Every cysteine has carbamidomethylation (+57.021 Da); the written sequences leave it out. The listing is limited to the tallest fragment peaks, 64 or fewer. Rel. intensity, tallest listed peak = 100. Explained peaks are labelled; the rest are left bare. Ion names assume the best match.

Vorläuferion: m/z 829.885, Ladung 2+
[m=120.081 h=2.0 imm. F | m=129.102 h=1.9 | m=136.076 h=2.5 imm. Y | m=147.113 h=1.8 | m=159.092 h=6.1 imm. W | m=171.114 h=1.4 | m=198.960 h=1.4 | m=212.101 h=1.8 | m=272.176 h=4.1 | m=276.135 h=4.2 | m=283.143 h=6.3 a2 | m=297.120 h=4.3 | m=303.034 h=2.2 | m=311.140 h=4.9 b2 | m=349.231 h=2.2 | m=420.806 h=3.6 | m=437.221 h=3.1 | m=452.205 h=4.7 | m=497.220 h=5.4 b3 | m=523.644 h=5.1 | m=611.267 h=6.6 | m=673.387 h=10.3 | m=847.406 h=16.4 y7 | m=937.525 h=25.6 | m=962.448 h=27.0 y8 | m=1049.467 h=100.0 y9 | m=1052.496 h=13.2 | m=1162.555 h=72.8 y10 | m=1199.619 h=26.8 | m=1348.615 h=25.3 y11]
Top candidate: YFWLSDSCPQTVR (90%)
Modifications: only the fixed ones | Chemical formula: C75H107N19O22S | Monoisotopic mass: 1657.7559 Da | Intensity explained: 68% | Source protein: ribose-phosphate diphosphokinase (CHLRE_09g394550v5, A0A2K3DD97) | Position in protein: 313-325 | Species: Chlamydomonas reinhardtii | Order not fixed by the main ion series: Y1-F2, S7-R13

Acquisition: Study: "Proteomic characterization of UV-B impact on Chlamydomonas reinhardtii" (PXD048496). The sample under study is from Chlamydomonas reinhardtii. Experimental condition: material: cells, membrane-enriched pellet; treatment: UV-B; time: 16 h; medium: High Salt Medium. The digesting enzyme was trypsin. Acquisition instrument: Q Exactive HF.